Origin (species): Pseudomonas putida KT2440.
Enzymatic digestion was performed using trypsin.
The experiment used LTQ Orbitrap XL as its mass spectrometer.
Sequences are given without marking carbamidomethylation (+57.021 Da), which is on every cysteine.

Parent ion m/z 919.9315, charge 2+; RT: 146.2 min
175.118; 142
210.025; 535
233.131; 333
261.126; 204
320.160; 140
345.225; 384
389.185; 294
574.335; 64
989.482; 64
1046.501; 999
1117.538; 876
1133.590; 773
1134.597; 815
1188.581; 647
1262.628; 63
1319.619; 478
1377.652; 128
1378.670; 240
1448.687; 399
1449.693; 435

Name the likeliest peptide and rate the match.
TAFAEMAAGNDNMAVAVR
Estimated probability: 0.99

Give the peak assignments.
y1: 175.12
y3: 345.23
y9: 989.48
y10: 1046.50
y11: 1117.54
y12: 1188.58
y13: 1319.62
b3: 320.16

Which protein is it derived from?
Phosphoenolpyruvate synthase (ppsA, Q88L53), residues 105 to 122.

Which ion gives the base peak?
The identity of the m/z 1046.501 peak is y10: the last 10 residues (GNDNMAVAVR), charge 1+.

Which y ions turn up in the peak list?
y1, y3, y9, y10, y11, y12 and y13.